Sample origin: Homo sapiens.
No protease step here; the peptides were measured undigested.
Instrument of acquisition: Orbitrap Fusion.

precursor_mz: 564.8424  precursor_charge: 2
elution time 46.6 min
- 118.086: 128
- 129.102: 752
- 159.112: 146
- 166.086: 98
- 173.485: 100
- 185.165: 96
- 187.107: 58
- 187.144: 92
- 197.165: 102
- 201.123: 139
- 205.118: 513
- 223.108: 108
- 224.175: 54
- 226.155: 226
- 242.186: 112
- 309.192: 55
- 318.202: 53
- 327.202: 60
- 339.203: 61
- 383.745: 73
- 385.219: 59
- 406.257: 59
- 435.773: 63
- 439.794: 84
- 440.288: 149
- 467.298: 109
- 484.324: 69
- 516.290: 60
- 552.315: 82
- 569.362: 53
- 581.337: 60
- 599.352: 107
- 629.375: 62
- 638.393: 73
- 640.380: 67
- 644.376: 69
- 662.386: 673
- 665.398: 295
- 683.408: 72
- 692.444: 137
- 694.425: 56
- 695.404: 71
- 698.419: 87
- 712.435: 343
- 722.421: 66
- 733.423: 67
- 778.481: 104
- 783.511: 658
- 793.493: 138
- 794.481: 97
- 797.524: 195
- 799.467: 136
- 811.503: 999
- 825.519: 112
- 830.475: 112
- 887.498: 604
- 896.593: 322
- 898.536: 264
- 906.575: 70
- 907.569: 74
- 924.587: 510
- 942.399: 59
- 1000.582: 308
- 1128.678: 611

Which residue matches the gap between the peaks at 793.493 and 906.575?
They sit 113.082 apart, and that matches leucine or isoleucine (L/I) (residue mass 113.084).

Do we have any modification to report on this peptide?
No, there is none to report.

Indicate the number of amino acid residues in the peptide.
11 residues.

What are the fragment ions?
166.086 [y1] | 223.108 [y2] | 662.386 [y6] | 733.423 [y7] | 830.475 [y8] | 887.498 [y9] | 1000.582 [y10] | 242.186 [b2] | 467.298 [b5] | 692.444 [b7] | 793.493 [b8] | 906.575 [b9] | 644.376 [y6-H2O] | 224.175 [b2-H2O] | 1128.678 [p] | 309.192 [internal PKT-H2O] | 327.202 [internal PKT] | 339.203 [internal LGPA] | 440.288 [internal PKTL]

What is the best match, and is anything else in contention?
KLGPAPKTLGF
Confidence: almost certain

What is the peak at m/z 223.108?
You are looking at y2 at m/z 223.108, which corresponds to the last 2 residues (GF), charge 1+.